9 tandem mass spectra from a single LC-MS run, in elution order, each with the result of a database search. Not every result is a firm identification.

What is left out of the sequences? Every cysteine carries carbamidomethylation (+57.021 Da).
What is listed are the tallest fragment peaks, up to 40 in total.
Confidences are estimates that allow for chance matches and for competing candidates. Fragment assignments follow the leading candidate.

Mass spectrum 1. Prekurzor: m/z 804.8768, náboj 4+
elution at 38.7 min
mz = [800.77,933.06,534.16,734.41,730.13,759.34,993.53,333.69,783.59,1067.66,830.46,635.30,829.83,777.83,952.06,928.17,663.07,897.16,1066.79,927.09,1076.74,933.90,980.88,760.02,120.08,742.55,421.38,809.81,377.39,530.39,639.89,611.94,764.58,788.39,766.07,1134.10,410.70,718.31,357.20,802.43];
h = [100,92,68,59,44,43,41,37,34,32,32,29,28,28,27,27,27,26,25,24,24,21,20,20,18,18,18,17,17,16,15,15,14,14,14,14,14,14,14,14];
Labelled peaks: y6²⁺ = 333.69; y10²⁺ = 534.16; y25³⁺ = 933.06; b4 = 421.38; b18-H2O²⁺ = 993.53; y18³⁺ or b17³⁺ = 635.30; b17²⁺ or y18²⁺ = 952.06; y10 or b19-H2O²⁺ = 1066.79; prec-H2O⁴⁺ = 800.77; Imm-F = 120.08
Sequences that fit:
* SPVHPNDHCNRGQSSNDTFPTAMHIAVAR, toss-up, 60%

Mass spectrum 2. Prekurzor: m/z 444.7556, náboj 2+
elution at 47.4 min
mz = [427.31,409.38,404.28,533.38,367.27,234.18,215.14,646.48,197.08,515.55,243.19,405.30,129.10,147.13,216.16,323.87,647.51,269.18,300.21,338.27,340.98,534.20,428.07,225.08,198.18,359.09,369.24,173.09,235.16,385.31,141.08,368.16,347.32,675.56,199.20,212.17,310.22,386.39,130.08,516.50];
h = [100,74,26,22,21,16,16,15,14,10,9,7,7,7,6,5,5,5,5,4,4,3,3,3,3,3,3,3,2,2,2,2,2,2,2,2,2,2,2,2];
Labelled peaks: y1 +K = 147.13; y2 +S = 234.18; y3 +L = 347.32; y4 +G = 404.28; y5 +E = 533.38; y6 +L = 646.48; y6²⁺ = 323.87; b2 +EL = 243.19; y1-H2O = 129.10; b2-H2O = 225.08; b3-H2O = 338.27; a2 = 215.14; y4 iso1 = 405.30; y5 iso1 = 534.20; y6 iso1 = 647.51
Sequences that fit:
* ELLEGLSK, near certain, 99%
Order not fixed by the main ion series: E1-L2

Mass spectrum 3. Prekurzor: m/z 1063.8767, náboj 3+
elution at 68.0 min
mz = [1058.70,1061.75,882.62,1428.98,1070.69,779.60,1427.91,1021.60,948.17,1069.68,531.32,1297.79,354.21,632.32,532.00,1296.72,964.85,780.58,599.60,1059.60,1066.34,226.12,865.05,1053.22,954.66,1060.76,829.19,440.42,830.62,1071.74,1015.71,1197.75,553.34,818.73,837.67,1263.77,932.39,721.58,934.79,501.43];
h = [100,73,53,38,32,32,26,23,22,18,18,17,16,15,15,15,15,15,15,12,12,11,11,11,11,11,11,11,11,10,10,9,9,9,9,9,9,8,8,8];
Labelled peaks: y3 +HRK = 440.42; y4 +I = 553.34; y6 +PE = 779.60; y9 +PAN = 1061.75; b8 = 954.66; b9 +D = 1069.68; b11 +GA = 1197.75; b11²⁺ = 599.60; b12 +V = 1296.72; b13 +M = 1427.91; b17²⁺ = 964.85; y16³⁺ or y11²⁺ = 632.32; y6 iso1 = 780.58
Sequences that fit:
* AEELLREIDGAVMPQQFSNPANPEIHRK, very likely, 90%
Order not fixed by the main ion series: A1-I8, G10-A11, P14-F17, S18-N19, P20-N22, P23-E24, H26-K28

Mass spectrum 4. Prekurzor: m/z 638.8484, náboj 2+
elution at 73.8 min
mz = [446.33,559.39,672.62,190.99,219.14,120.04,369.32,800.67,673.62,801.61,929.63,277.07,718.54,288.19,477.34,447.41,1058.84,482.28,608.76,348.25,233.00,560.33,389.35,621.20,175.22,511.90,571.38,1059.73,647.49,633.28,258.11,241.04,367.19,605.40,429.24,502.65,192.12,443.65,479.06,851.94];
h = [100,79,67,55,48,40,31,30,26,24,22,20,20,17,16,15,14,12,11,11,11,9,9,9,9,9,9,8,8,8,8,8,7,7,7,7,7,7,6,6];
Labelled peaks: y1 +R = 175.22; y2 +L = 288.19; y3 +T = 389.35; y4 +G = 446.33; y5 +L = 559.39; y6 +L = 672.62; y7 +Q = 800.67; y8 +E = 929.63; y9 +E = 1058.84; b2 +AF = 219.14; b3 +E = 348.25; b4 +E = 477.34; b5 +Q = 605.40; b6 +L = 718.54; y4-NH3 = 429.24; a2 = 190.99; Imm-F = 120.04; y4 iso1 = 447.41; y5 iso1 = 560.33; y6 iso1 = 673.62; y9 iso1 = 1059.73
Sequences that fit:
* AFEEQLLGTLR, near certain, 99%
Order not fixed by the main ion series: A1-F2

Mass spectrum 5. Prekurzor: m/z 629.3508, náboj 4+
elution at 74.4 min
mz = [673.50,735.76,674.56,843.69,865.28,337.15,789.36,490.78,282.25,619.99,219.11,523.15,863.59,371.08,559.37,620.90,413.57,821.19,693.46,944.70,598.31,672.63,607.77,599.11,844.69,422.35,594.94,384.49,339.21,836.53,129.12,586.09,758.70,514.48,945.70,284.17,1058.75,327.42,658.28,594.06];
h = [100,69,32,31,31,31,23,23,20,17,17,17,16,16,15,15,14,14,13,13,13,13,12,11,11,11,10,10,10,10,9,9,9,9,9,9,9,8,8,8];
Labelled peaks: y9 = 944.70; y11²⁺ +ML = 594.94; y14²⁺ +PAL = 735.76; b5 = 559.37; b6 +N = 673.50; b6²⁺ = 337.15; b12²⁺ = 607.77; b8²⁺ or y8²⁺ = 422.35; b16²⁺ or y16²⁺ = 836.53; y8 or b8 = 843.69; y17²⁺ or b17²⁺ = 865.28; b6 iso1 = 674.56; y9 iso1 = 945.70
Sequences that fit:
* IRAFANIGSDPALMLTGPVDVTKK, very likely, 90%
Order not fixed by the main ion series: I1-A5, I7-D10, P11-A12, M14-L15, T16-K24

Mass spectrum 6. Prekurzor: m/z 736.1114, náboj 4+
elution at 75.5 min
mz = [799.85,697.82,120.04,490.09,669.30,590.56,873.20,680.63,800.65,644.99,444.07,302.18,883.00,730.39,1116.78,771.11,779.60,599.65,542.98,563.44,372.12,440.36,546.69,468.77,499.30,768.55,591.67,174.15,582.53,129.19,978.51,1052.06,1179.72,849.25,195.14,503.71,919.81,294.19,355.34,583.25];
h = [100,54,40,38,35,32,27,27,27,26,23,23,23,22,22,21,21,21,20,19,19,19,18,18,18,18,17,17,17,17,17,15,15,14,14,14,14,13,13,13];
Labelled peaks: y3 +PDA = 302.18; y6 +LKH = 680.63; y7 +V = 779.60; y13²⁺ = 669.30; y14²⁺ +G = 697.82; y15²⁺ +F = 771.11; y16²⁺ +G = 799.85; y17²⁺ +F = 873.20; y17³⁺ = 582.53; b4 = 372.12; b12²⁺ = 599.65; b4-NH3 = 355.34; b10-H2O = 978.51; Imm-F = 120.04
Sequences that fit:
* DGAQLGHVMSNSFGFGGTNATLVLKHPDA, very likely, 90%
Order not fixed by the main ion series: D1-Q4, L5-S12, G17-L22, L24-H26, P27-A29

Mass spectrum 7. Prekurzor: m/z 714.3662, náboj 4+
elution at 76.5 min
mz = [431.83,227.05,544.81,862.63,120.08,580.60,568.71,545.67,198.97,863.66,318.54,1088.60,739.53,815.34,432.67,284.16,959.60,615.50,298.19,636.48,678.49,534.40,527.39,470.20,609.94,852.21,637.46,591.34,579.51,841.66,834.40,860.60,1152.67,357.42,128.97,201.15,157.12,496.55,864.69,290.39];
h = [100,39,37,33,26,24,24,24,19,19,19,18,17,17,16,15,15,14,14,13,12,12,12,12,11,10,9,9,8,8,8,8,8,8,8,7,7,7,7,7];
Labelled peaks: y5 = 579.51; y5²⁺ = 290.39; y6 +G = 636.48; y8 +PE = 862.63; y8²⁺ = 431.83; y9²⁺ +E = 496.55; y10 +P = 1088.60; y10²⁺ = 544.81; y11²⁺ +A = 580.60; y16²⁺ = 852.21; y16³⁺ = 568.71; b2 +LS = 201.15; b10 = 1152.67; b3-H2O = 284.16; a6 = 591.34; Imm-F = 120.08; y8 iso1 = 863.66
Sequences that fit:
* LSTGFIKEEFPEGFIAPEPEGPVAHR, very likely, 90%
Order not fixed by the main ion series: L1-S2, T3-F10, P11-I15, P19-E20, P22-R26

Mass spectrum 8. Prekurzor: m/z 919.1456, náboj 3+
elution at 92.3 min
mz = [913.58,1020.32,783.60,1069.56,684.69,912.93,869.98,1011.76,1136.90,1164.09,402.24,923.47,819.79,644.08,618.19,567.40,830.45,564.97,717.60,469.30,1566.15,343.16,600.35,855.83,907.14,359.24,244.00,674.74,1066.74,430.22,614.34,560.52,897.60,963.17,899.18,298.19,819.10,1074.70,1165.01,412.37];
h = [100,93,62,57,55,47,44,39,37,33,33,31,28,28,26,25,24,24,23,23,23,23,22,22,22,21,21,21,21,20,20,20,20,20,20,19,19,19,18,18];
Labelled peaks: y5 = 560.52; y10²⁺ = 564.97; y13²⁺ +PAA = 684.69; y15 +PT = 1566.15; y15²⁺ = 783.60; y16²⁺ +A = 819.10; y17²⁺ +T = 869.98; y18²⁺ +S = 912.93; y20²⁺ +DV = 1020.32; y21²⁺ +V = 1069.56; y23²⁺ +GM = 1164.09; b5 = 430.22; b8 +GMV = 717.60; b5-H2O = 412.37; b6-H2O = 469.30; b7-H2O or y11²⁺ = 600.35
Sequences that fit:
* SGDGLGMVDVSTAPTPAAVLDKLEVNAK, very likely, 90%
Order not fixed by the main ion series: S1-L5, G6-M7, D9-V10, P14-T15, P16-A18, V19-L23, E24-K28

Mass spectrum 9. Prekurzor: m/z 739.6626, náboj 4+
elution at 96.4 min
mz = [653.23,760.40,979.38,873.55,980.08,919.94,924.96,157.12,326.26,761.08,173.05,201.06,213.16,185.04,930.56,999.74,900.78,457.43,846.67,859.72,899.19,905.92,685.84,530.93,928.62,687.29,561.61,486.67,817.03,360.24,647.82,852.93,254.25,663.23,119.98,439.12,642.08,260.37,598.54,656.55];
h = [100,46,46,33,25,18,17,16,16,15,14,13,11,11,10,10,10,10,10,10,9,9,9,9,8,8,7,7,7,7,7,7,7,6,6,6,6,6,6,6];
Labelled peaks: y2 +IK = 260.37; y13²⁺ = 760.40; y16²⁺ +DLL = 930.56; y17²⁺ +P = 979.38; y17³⁺ = 653.23; y25³⁺ = 905.92; y26³⁺ +G = 924.96; b2 +AL = 185.04; b10 = 900.78; b11 +V = 999.74; b14²⁺ +PDL = 663.23; b18²⁺ = 899.19
Sequences that fit:
* ALGGIKDMGGVPDLLFVIDTNKEQLAIK, very likely, 90%
Order not fixed by the main ion series: A1-L2, G4-G10, D13-L14, F16-I18, D19-A26, I27-K28

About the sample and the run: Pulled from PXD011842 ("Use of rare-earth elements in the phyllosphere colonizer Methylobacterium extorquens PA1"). Derived from Methylorubrum extorquens PA1. Sample details: strain: PA1; material: bacterial cells. Peptides were generated by digestion with trypsin. Spectra were acquired by HCD fragmentation; the instrument was Orbitrap Fusion. MS2 resolution: low (0.5 m/z tolerance).